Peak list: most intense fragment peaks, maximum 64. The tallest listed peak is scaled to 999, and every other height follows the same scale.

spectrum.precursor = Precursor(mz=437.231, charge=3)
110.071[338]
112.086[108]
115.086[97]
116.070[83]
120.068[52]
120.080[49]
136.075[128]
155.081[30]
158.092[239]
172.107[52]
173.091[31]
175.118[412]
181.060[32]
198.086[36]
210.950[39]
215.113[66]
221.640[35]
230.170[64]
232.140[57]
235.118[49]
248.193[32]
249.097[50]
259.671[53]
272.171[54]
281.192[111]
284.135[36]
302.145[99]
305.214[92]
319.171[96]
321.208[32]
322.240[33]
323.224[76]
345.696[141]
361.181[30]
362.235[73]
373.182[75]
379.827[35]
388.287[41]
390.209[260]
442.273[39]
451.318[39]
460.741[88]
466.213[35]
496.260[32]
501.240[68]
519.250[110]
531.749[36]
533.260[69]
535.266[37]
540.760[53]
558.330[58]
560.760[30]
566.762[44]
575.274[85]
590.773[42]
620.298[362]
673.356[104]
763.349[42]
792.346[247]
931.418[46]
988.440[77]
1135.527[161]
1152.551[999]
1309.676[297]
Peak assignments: 175.118 -> y1 +R | 232.140 -> y2 +G | 319.171 -> y3 +S | 390.209 -> y4 +A | 519.250 -> y5 +E | 620.298 -> y6 +T | 792.346 -> y8 +GD | 362.235 -> b1 +[TMTpro]-G | 259.671 -> b2++ +R | 345.696 -> b4++ +GD | 460.741 -> b6++ +TE | 496.260 -> b7++ +A | 158.092 -> y1-NH3 | 215.113 -> y2-NH3 | 302.145 -> y3-NH3 | 373.182 -> y4-NH3 | 501.240 -> y5-H2O | 931.418 -> y9-NH3 | 466.213 -> y9-NH3++ | 558.330 -> b3-NH3 | 673.356 -> b4-NH3 | 1309.676 -> precursor | 112.086 -> imm(R-NH3) | 305.214 -> intact tag
Putative peptide: [TMTpro]-GRGDTEASGR
Probability: 99%
Modified residues: a TMTpro tag on the N-terminus; Chemical formula: C45[13C]7H89N17[15N]2O20; Monoisotopic mass: 1308.6707 Da; Share of listed intensity explained: 49%; Backbone bonds with an ion: 8 of 9; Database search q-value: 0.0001; Protein match: Inverted formin-2 (Inf2, Q0GNC1); Measured neutral mass: 1308.671 Da; Stretches of unproven order: G3-D4

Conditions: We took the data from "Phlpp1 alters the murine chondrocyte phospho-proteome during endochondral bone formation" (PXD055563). Taxon: Mus musculus. Experimental condition: material: chondrocytes; extract: total protein (unenriched); fraction: 12. Protease for the digest: trypsin. Tandem mass spectra were obtained on Orbitrap Fusion Lumos.